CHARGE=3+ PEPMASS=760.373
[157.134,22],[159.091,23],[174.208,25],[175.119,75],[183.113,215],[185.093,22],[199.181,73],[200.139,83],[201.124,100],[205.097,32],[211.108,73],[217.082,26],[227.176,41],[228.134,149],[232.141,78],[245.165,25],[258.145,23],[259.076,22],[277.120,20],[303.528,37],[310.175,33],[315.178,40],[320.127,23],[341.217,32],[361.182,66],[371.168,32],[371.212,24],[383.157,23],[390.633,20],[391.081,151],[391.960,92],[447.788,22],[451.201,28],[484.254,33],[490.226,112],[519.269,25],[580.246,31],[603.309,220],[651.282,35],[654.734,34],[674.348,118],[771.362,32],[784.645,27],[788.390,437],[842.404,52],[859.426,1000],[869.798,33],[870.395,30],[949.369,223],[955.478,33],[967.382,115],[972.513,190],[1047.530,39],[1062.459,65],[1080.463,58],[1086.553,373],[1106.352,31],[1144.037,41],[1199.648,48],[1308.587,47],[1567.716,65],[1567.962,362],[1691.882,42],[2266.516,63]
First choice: FGVM[+15.9949]EADNSLLNIANAIEEGR - confident
Calculated mass: 2278.0900 Da
Observed mass: 2278.097 Da
Order taken from the database: F1-G2, V3-M4, D7-S9
What each peak is: y8 = 859.426; y7 = 788.390; y10 = 1086.553; b9-H2O = 949.369; y5 = 603.309; int(SL-H2O) = 183.113; y9 = 972.513; int(LN) = 228.134; y6 = 674.348; b9 = 967.382; y4 = 490.226; int(SL) = 201.124; int(LN-CO) = 200.139; y2 = 232.141; y1 = 175.119; int(LL-CO) = 199.181; y3 = 361.182; b10-H2O = 1062.459; b10 = 1080.463; y8-NH3 = 842.404; y11 = 1199.648; int(LL) = 227.176; b6 = 651.282; y9-NH3 = 955.478; y7-NH3 = 771.362; b2 = 205.097; int(LLN) = 341.217; b5 = 580.246; b4 = 451.201

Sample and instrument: The sample was prepared from Schistosoma mansoni. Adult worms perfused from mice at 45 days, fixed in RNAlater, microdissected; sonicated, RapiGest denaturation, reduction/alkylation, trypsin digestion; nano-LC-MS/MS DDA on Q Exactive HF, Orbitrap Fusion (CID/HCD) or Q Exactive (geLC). Experimental condition: material: esophageal fragment; time: adult, 45 days after mouse infection. enzyme=trypsin.